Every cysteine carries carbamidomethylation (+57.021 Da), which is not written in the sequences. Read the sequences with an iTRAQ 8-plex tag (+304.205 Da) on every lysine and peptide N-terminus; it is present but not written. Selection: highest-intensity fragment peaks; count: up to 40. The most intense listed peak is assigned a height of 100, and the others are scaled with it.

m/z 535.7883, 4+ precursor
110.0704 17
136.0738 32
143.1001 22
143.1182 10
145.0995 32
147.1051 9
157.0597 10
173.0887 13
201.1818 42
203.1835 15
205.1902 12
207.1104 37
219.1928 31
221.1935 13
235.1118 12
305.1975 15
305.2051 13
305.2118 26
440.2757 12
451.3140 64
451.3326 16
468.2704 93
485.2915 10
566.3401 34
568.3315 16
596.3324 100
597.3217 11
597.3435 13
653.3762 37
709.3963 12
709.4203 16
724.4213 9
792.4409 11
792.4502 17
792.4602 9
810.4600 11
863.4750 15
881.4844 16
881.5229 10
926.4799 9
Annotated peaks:
imm. Y: 136.0738
whole tag: 305.2118
a1: 440.2757
y1: 451.3140
b1: 468.2704
y2: 566.3401
a2: 568.3315
b2: 596.3324
y3: 653.3762
b3: 709.4203
y4: 724.4213
b4-H2O: 792.4602
b4: 810.4600
y6: 926.4799
Peptide call: YQITAVSFSDASDK
Certainty: 0.99
Modified residues: only the fixed ones
Chemical formula: C81[13C]14H150N22[15N]2O31
Calculated mass: 2139.1309 Da
Precursor mass error: -3.2 ppm
Backbone bonds with an ion: 9 of 13
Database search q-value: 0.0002
Source protein: Uncharacterized protein (Ahy_A06g029105, A0A445CSB3)
Location: 183-196

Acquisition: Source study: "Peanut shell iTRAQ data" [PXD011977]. The sample comes from Arachis hypogaea. Conditions of this sample: run type: fraction series; material: shell; extract: high-pH reversed-phase peptide fraction; itraq channels: mixed treatment conditions. Protein cleavage by trypsin. Instrument of acquisition: TripleTOF 5600.